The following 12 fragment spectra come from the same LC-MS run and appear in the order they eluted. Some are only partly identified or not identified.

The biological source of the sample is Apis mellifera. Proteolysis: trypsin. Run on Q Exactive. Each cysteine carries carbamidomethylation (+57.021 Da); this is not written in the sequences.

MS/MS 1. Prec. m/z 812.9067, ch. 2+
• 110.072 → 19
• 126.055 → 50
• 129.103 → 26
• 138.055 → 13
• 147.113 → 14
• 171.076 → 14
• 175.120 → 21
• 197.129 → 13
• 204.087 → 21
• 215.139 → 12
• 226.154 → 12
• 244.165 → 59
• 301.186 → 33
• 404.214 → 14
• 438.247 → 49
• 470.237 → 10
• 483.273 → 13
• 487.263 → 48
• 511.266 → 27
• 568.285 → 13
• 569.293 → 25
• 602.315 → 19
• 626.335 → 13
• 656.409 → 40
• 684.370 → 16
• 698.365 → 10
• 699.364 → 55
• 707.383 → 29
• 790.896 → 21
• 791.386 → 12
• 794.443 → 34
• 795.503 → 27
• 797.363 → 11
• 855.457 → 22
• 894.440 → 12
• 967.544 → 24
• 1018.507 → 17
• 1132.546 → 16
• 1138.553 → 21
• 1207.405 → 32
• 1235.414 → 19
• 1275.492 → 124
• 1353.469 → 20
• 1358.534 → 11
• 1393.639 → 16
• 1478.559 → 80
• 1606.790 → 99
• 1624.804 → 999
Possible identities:
1. LTSSSNYTQRPQSR 60%
Marked peaks: y1 = 175.120, y4 = 487.263, b2 = 215.139, b10 = 1138.553, y4-NH3 = 470.237, y5-NH3 = 626.335, y7-NH3 = 855.457, y8-NH3 = 1018.507, y9-NH3 = 1132.546, y12-NH3 = 1393.639, b2-H2O = 197.129, p = 1624.804

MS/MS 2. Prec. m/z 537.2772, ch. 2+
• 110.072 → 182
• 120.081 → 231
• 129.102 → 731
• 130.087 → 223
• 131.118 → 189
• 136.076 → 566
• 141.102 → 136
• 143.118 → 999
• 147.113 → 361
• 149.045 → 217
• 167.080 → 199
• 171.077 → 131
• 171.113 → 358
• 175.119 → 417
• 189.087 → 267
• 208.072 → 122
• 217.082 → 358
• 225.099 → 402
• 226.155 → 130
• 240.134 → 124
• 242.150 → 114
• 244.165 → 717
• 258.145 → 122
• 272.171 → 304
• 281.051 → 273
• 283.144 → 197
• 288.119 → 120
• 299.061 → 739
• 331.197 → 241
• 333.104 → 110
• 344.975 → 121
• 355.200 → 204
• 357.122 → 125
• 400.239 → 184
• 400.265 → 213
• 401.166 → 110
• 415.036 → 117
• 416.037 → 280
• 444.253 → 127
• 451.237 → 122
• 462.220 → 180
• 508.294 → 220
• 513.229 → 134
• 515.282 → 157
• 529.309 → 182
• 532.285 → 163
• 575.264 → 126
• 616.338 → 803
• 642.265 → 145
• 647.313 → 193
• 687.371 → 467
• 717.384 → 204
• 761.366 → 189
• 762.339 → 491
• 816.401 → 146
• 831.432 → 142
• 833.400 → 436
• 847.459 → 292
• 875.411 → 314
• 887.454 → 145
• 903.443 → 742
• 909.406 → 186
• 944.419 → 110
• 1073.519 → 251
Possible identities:
1. AVSEATAAEPK 99%
Mods: none | Precursor mass error: -0.2 ppm | Cleavages seen: 6 of 10 | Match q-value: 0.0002 | Source protein: Microtubule-actin cross-linking factor 1 isoform X1 (LOC408779, A0A7M7MKD6) | Location: 5599-5609
Marked peaks: y1 = 147.113, y2 = 244.165, y5 = 515.282, y7 = 687.371, y9 = 903.443, b2 = 171.113, b3 = 258.145, y1-H2O = 129.102, y1-NH3 = 130.087, y2-H2O = 226.155, y3-H2O = 355.200, b3-H2O = 240.134, a2 = 143.118, int SEA = 288.119

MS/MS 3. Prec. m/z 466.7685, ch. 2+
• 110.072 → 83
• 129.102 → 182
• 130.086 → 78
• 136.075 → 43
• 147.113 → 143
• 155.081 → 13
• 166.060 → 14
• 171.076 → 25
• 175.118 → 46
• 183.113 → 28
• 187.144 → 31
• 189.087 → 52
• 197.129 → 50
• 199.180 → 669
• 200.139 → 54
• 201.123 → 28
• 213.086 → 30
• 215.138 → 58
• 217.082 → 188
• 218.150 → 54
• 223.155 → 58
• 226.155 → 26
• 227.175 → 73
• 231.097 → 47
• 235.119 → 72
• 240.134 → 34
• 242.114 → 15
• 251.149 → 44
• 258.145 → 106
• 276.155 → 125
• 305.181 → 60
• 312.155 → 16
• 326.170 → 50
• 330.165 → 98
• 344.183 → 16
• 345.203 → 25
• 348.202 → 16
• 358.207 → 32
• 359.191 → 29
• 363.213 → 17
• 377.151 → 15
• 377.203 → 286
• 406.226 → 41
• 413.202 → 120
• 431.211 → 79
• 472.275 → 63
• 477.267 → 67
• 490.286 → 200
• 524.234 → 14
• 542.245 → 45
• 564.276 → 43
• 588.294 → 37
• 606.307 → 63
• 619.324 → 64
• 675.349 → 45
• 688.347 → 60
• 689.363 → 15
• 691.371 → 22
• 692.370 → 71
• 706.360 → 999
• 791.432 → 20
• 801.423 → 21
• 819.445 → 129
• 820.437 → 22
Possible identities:
1. LISELTEK 99%
Mods: none | Precursor mass error: -0.2 ppm | Cleavages seen: 7 of 7 | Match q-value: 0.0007
Marked peaks: y1 = 147.113, y2 = 276.155, y3 = 377.203, y4 = 490.286, y5 = 619.324, y6 = 706.360, y7 = 819.445, b2 = 227.175, y1-H2O = 129.102, y1-NH3 = 130.086, y2-H2O = 258.145, y3-H2O = 359.191, y4-H2O = 472.275, y6-H2O = 688.347, a2 = 199.180, int IS-H2O = 183.113, int LT-CO = 187.144, int SE-CO = 189.087, int LT-H2O = 197.129, int IS = 201.123, int TE-H2O = 213.086, int LT = 215.138, int SE = 217.082, int TE = 231.097, int ISE-H2O = 312.155, int ELT-H2O = 326.170, int ISE = 330.165, int ELT = 344.183, int SELT = 431.211

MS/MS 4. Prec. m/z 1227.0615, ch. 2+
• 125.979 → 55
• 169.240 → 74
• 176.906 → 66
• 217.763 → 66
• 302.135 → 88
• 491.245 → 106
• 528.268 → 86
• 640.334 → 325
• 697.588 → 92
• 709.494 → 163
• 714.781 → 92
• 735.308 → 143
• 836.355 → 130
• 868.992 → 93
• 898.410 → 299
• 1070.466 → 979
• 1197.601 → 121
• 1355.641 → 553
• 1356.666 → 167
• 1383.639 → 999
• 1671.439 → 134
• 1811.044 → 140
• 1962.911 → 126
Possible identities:
1. GTLRPDEEPTTWPHTEDSQEK 90%
Mods: none | Precursor mass error: -2.4 ppm | Cleavages seen: 6 of 20 | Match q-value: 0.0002 | Source protein: ATP synthase subunit d, mitochondrial (LOC410557, A0A7M7GTN2) | Location: 141-161
Marked peaks: y4 = 491.245, y6 = 735.308, y7 = 836.355, y9 = 1070.466, b6 = 640.334, b8 = 898.410, b12 = 1383.639, a12 = 1355.641

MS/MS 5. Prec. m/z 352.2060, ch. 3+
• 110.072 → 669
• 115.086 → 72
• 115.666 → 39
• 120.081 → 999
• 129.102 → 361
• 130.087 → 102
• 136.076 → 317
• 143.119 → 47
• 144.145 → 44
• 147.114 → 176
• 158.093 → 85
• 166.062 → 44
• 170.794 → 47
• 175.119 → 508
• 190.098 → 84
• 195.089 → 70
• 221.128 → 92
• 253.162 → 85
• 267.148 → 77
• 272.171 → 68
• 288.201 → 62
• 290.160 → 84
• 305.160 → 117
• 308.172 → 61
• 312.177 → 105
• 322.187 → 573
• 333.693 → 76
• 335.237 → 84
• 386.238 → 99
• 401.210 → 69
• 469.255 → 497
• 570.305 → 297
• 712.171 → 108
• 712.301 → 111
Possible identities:
1. KLSGVTFFR 99%
Mods: none | Precursor mass error: -0.9 ppm | Cleavages seen: 5 of 8 | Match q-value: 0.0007 | Source protein: Cytochrome b-c1 complex subunit 8 (726747, A0A7M7G0C0) | Location: 10-18
Marked peaks: y1 = 175.119, y2 = 322.187, y3 = 469.255, y4 = 570.305, b4 = 386.238, y1-NH3 = 158.093, y2-NH3 = 305.160, immonium F = 120.081

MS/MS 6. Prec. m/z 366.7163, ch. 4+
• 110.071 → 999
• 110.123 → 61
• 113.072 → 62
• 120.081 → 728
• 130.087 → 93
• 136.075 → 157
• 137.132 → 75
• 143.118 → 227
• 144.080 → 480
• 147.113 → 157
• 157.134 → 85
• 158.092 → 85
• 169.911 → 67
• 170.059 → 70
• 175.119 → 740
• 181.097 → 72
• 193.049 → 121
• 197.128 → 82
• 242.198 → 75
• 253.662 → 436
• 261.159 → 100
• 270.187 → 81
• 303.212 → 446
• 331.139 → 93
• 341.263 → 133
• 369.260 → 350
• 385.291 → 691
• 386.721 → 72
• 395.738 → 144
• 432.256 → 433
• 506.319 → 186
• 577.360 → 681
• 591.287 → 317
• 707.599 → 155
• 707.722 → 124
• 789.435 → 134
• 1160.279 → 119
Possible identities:
1. RLVHAVNEIEKR 99%
Mods: none | Precursor mass error: -0.5 ppm | Cleavages seen: 7 of 11 | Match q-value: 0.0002
Marked peaks: y1 = 175.119, y2 = 303.212, y3 = 432.256, b3 = 369.260, b4 = 506.319, b4++ = 253.662, b5 = 577.360, b7++ = 395.738, y1-NH3 = 158.092, a2 = 242.198, a3 = 341.263, immonium H = 110.071

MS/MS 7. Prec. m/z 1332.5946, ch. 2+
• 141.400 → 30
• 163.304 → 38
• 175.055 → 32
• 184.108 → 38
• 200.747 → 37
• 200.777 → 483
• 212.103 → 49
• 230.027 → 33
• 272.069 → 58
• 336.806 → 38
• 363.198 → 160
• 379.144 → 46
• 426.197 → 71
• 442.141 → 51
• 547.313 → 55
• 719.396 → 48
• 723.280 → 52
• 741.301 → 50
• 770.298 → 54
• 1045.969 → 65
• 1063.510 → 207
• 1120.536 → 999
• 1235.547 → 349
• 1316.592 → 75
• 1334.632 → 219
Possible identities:
1. QCSTPNVDEADIVDGPCSATAISTR 90%
Mods: only the fixed ones | Precursor mass error: -2.1 ppm | Cleavages seen: 8 of 24 | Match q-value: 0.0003 | Source protein: Uncharacterized protein LOC726268 (726268, A0A7M7GA19) | Location: 83-107
Marked peaks: y3 = 363.198, y5 = 547.313, y7 = 719.396, y10 = 1063.510, y11 = 1120.536, y12 = 1235.547, y13 = 1334.632, y20++ = 1045.969, y13-H2O = 1316.592, b2-NH3 = 272.069, b7-NH3 = 770.298, int PN-CO = 184.108, int PN = 212.103, int PNVD = 426.197

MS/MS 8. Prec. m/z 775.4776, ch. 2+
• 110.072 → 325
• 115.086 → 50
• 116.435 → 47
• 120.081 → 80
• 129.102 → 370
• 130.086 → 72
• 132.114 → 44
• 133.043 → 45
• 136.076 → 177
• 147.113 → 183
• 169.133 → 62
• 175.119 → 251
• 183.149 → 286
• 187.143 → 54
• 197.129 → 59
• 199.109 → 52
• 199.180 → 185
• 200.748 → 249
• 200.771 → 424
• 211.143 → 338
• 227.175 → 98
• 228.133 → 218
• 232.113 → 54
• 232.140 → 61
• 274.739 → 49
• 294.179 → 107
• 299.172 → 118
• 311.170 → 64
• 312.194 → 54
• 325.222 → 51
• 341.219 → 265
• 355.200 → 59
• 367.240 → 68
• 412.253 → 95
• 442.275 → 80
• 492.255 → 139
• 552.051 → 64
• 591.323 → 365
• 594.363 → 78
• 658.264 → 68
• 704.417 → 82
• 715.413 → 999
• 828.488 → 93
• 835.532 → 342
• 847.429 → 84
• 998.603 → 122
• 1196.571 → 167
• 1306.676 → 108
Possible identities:
1. KPVGGIAVLPPGGLFK 90%
Mods: none | Precursor mass error: +0.9 ppm | Cleavages seen: 6 of 15 | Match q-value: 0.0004 | Source protein: Moesin/ezrin/radixin homolog 1 (LOC408792, A0A7M7L620) | Location: 448-463
Marked peaks: y1 = 147.113, y2 = 294.179, y7 = 715.413, y8 = 828.488, y10 = 998.603, b3 = 325.222, b9 = 835.532, y1-H2O = 129.102, y1-NH3 = 130.086, int GGI = 228.133, int GGIA = 299.172, int PVGG = 311.170, int GIAV = 341.219, immonium F = 120.081

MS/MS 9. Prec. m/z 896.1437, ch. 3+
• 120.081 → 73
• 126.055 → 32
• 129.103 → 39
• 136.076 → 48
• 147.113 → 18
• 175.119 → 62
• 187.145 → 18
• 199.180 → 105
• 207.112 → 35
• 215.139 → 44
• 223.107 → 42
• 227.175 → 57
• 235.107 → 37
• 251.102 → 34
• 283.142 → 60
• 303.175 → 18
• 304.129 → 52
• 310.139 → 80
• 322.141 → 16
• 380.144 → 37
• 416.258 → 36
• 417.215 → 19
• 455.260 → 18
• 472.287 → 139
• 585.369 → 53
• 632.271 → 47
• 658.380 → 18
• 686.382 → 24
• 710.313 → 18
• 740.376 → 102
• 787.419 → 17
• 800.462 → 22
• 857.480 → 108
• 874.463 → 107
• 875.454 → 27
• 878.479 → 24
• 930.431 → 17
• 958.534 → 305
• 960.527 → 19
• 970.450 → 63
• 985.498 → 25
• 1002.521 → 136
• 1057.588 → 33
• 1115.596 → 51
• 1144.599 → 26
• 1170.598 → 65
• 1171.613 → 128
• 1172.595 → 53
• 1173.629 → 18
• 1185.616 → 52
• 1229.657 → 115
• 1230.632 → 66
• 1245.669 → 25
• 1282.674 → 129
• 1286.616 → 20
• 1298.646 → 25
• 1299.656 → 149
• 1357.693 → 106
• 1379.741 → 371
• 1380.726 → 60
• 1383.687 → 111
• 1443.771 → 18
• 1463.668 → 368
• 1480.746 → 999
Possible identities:
1. LLPANYADGIQSPTTSVTGSQLPLSR 90%
Mods: none | Precursor mass error: +4.4 ppm | Cleavages seen: 10 of 25 | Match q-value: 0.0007 | Source protein: Peroxidase (LOC551544, A0A7M7IQZ5) | Location: 112-137
Marked peaks: y1 = 175.119, y4 = 472.287, y5 = 585.369, y7 = 800.462, y8 = 857.480, y9 = 958.534, y10 = 1057.588, y12 = 1245.669, y14 = 1443.771, y24++ = 1230.632, b2 = 227.175, y4-NH3 = 455.260, a2 = 199.180, immonium Y = 136.076

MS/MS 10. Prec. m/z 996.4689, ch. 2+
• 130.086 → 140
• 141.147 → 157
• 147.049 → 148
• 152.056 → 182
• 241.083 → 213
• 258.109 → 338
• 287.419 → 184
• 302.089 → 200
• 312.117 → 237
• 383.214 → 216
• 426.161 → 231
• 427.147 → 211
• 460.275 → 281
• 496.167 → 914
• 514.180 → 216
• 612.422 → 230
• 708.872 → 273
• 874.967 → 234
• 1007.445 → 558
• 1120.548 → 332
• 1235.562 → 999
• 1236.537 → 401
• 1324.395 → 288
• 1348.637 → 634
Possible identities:
1. QEADSLIDLSDETDALEK 90%
Mods: none | Precursor mass error: +0.7 ppm | Cleavages seen: 6 of 17 | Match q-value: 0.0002 | Source protein: TOM1-like protein 2 isoform X1 (726833, A0A7M7G020) | Location: 337-354
Marked peaks: y4 = 460.275, y9 = 1007.445, y10 = 1120.548, y11 = 1235.562, y12 = 1348.637, b2 = 258.109, y1-NH3 = 130.086, b2-NH3 = 241.083, b3-NH3 = 312.117, b4-H2O = 426.161, b4-NH3 = 427.147, b5-NH3 = 514.180

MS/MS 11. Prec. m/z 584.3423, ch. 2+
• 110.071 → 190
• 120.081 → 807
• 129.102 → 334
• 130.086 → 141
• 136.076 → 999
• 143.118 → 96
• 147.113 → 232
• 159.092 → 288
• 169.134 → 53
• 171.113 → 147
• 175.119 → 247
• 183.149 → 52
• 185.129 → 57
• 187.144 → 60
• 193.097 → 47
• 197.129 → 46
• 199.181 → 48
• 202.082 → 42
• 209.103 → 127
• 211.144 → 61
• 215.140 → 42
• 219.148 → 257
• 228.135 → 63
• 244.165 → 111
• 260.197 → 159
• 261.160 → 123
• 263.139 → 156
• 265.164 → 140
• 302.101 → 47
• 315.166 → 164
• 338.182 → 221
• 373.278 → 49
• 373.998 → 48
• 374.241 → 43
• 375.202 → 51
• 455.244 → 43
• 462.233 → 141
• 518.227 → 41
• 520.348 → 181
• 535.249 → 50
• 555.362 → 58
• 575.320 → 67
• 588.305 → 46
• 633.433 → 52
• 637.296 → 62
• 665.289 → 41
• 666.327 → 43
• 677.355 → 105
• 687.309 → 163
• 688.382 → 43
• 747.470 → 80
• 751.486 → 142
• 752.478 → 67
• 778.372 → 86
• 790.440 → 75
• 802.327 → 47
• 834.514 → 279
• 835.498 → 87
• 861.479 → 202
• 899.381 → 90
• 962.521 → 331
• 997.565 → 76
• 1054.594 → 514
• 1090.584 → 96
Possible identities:
1. IGYSNLFIIK 99%
Mods: none | Precursor mass error: +0.1 ppm | Cleavages seen: 9 of 9 | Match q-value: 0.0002
Marked peaks: y1 = 147.113, y2 = 260.197, y3 = 373.278, y4 = 520.348, y5 = 633.433, y6 = 747.470, y6++ = 374.241, y7 = 834.514, y8 = 997.565, y9 = 1054.594, b2 = 171.113, b5 = 535.249, y1-H2O = 129.102, y1-NH3 = 130.086, b5-NH3 = 518.227, b7-NH3 = 778.372, a2 = 143.118, int SN = 202.082, int NL = 228.135, int LF = 261.160, int SNL = 315.166, int NLF = 375.202, int SNLF = 462.233, immonium F = 120.081, immonium Y = 136.076

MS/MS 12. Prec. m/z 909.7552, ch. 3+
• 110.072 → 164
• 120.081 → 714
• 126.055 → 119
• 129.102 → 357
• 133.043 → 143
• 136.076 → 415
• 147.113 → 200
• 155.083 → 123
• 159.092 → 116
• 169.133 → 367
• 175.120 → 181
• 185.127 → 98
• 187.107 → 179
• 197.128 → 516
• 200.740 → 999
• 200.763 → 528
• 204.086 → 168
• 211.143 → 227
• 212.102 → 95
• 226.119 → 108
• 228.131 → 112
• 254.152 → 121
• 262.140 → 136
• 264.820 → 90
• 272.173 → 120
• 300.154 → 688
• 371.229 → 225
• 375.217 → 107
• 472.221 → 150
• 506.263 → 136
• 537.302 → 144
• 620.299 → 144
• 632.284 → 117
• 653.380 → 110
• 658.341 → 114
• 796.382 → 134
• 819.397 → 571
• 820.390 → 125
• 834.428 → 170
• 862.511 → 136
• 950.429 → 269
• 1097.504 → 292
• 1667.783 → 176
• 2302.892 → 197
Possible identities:
1. IADVPVMSGITADECAFMAQNMIDK 90%
Mods: only the fixed ones | Precursor mass error: +0.5 ppm | Cleavages seen: 10 of 24 | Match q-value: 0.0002 | Source protein: Carboxylic ester hydrolase (LOC409173, A0A7M7R6Q8) | Location: 327-351
Marked peaks: y1 = 147.113, y2 = 262.140, y3 = 375.217, y4 = 506.263, y5 = 620.299, y7 = 819.397, y8 = 950.429, y9 = 1097.504, b2 = 185.127, b3 = 300.154, y1-H2O = 129.102, int PVMSG = 472.221, immonium F = 120.081, immonium C(cam) = 133.043